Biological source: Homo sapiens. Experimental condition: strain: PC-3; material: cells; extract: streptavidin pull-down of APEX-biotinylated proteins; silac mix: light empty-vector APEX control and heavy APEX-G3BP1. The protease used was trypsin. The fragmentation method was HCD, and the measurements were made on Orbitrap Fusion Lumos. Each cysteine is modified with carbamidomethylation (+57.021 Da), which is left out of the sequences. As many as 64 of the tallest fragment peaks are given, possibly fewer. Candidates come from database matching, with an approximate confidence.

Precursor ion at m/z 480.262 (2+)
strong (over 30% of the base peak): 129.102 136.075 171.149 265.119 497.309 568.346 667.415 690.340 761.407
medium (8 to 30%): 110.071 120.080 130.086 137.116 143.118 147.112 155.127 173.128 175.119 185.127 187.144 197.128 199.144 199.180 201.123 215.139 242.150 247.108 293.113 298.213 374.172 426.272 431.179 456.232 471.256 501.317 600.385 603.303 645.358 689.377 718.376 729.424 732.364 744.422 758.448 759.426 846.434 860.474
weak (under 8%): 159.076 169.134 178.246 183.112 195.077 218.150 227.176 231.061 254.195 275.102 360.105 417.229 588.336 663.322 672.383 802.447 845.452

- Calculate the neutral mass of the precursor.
  It comes to 958.509 Da, via (m/z − 1.00728) × 2.

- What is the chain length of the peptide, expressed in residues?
  Residues: 8.

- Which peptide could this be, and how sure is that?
  EYVAAQLR[+10.0083]
Reliability: 0.99
Alternatives: none

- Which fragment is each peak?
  [(136.08, "immonium Y"), (185.13, "y1"), (242.15, "VAA internal"), (265.12, "a2"), (275.10, "b2-H2O"), (293.11, "b2"), (298.21, "y2"), (374.17, "b3-H2O"), (426.27, "y3"), (471.26, "p-H2O^2"), (497.31, "y4"), (568.35, "y5"), (667.42, "y6")]

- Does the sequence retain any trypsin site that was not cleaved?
  No.